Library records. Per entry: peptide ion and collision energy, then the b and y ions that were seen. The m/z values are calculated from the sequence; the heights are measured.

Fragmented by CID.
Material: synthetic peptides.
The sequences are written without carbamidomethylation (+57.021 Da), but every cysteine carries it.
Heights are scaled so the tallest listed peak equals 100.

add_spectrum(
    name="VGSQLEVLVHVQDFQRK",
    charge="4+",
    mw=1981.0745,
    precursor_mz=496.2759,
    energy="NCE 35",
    mz=[144.429, 147.113, 152.111, 157.097, 193.452, 216.140, 244.129, 289.674, 303.214, 347.188, 353.189, 372.188, 386.212, 411.217, 423.907, 431.272, 460.751, 485.272, 499.944, 529.281, 537.639, 578.815, 580.325, 581.335, 609.336, 612.664, 614.314, 628.343, 635.357, 645.364, 684.891, 702.878, 713.383, 749.412, 776.412, 805.954, 821.426, 826.467, 840.441, 869.984, 920.495, 925.535, 1057.554, 1161.663],
    intensity=[1, 1, 1, 2, 1, 3, 3, 34, 1, 1, 2, 2, 4, 3, 7, 4, 7, 5, 2, 14, 29, 27, 10, 3, 55, 3, 9, 100, 28, 3, 25, 12, 4, 22, 1, 21, 1, 2, 1, 1, 1, 1, 1, 1],
    label=["y3^3", "y1", "y2^2", "b2", "y4^3", "y3^2", "b3", "y4^2", "y2", "y5^2", "y8^3", "b4", "y9^3", "y6^2", "y10^3", "y3", "y7^2", "b5", "y12^3", "y8^2", "y13^3", "y9^2", "y14^3", "b11^2", "y15^3", "b16^3", "b6", "y16^3", "y10^2", "b12^2", "y11^2", "b13^2", "b7", "y12^2", "b14^2", "y13^2", "y6", "b8", "b15^2", "y14^2", "y7", "b9", "y8", "b11"]
)

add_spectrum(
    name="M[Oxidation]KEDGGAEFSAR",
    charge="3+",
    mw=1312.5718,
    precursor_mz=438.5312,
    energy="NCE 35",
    mz=[175.119, 203.094, 240.632, 246.156, 276.138, 289.118, 305.153, 333.188, 340.672, 353.147, 369.182, 397.693, 405.180, 417.669, 455.207, 480.257, 491.203, 519.728, 520.207, 534.719, 570.237, 577.229, 609.299, 634.250, 680.336, 705.287, 794.379, 834.330, 981.398],
    intensity=[4, 1, 11, 10, 2, 1, 7, 31, 7, 24, 2, 2, 3, 100, 1, 66, 23, 3, 3, 4, 2, 2, 21, 6, 1, 17, 1, 7, 1],
    label=["y1", "b3^2", "y4^2", "y2", "b2", "b5^2", "y5^2", "y3", "y6^2", "b7^2", "y7^2", "y8^2", "b3", "b8^2", "y9^2", "y4", "b9^2", "y10^2", "b4", "b10^2", "b11^2", "b5", "y5", "b6", "y6", "b7", "y8", "b8", "b9"]
)

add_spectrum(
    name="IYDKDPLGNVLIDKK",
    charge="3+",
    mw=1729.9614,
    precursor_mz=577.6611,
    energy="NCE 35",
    mz=[195.621, 252.163, 275.208, 277.155, 308.705, 318.155, 358.239, 366.682, 390.235, 392.182, 415.261, 423.224, 443.771, 451.735, 500.314, 503.319, 508.756, 520.277, 548.840, 558.290, 606.353, 614.832, 616.403, 635.304, 670.401, 671.374, 715.471, 727.914, 728.888, 732.356, 792.935, 809.446, 829.514, 845.440, 886.536, 902.462, 999.620, 1016.505, 1096.672, 1115.573, 1211.699, 1228.657, 1341.741, 1456.768],
    intensity=[1, 1, 25, 10, 1, 1, 2, 2, 5, 4, 3, 1, 8, 2, 6, 18, 9, 7, 63, 23, 9, 10, 46, 29, 18, 5, 7, 100, 31, 4, 1, 54, 2, 9, 12, 5, 1, 9, 5, 6, 1, 1, 1, 1],
    label=["y3^2", "y4^2", "y2", "b2", "y5^2", "b5^2", "y6^2", "b6^2", "y3", "b3", "y7^2", "b7^2", "y8^2", "b8^2", "y9^2", "y4", "b9^2", "b4", "y10^2", "b10^2", "y11^2", "b11^2", "y5", "b5", "y12^2", "b12^2", "y6", "y13^2", "b13^2", "b6", "b14^2", "y14^2", "y7", "b7", "y8", "b8", "y9", "b9", "y10", "b10", "y11", "b11", "b12", "b13"]
)

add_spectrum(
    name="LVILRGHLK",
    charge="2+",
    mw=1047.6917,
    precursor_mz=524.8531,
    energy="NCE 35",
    mz=[147.113, 213.160, 260.197, 298.218, 305.693, 326.244, 362.235, 395.258, 397.256, 418.777, 439.328, 451.800, 454.277, 468.311, 595.429, 610.378, 652.450, 723.462, 789.509, 836.547, 902.593, 935.615],
    intensity=[1, 31, 24, 1, 1, 10, 5, 50, 4, 100, 4, 61, 17, 39, 27, 20, 8, 40, 93, 82, 82, 4],
    label=["y1", "b2", "y2", "b5^2", "y5^2", "b3", "y6^2", "b7^2", "y3", "y7^2", "b4", "b8^2", "y4", "y8^2", "b5", "y5", "b6", "y6", "b7", "y7", "b8", "y8"]
)